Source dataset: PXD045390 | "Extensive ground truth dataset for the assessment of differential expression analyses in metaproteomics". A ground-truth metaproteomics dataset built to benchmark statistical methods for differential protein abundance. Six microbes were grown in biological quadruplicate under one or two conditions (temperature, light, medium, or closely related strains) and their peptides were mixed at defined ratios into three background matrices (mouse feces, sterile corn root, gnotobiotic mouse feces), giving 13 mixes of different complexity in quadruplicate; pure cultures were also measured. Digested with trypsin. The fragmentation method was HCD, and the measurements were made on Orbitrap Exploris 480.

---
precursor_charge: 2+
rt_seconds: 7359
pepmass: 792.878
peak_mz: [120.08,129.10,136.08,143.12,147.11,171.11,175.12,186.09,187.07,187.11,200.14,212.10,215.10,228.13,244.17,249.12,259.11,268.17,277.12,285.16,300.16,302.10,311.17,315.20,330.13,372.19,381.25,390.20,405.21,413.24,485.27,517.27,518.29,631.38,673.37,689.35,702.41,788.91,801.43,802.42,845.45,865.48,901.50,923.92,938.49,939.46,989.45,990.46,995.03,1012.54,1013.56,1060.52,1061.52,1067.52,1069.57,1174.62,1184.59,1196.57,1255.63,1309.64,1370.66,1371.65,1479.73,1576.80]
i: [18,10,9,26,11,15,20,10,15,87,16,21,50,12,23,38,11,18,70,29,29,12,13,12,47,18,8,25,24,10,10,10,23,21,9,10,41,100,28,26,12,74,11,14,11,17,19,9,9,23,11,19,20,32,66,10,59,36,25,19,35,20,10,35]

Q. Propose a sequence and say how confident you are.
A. DVDADGFYALLTER
Certainty: confident, 99%

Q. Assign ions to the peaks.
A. 120.08 [Imm-F]; 136.08 [Imm-Y]; 175.12 [y1]; 187.11 [a2]; 215.10 [b2]; 302.10 [DAD internal]; 330.13 [b3]; 405.21 [y3]; 518.29 [y4]; 631.38 [y5]; 702.41 [y6]; 865.48 [y7]; 1012.54 [y8]; 1069.57 [y9]; 1184.59 [y10]; 1255.63 [y11]; 1370.66 [y12]
Apparently also in the isolation window: EFILADIPGLIEGAHEGVGIGDR (3+), giving 277.12 [b2]; 390.20 [b3]; 517.27 [y5]; 673.37 [y7]; 689.35 [b6]; 1067.52 [y11]; 1196.57 [y12]; 1309.64 [y13]; 1576.80 [y16]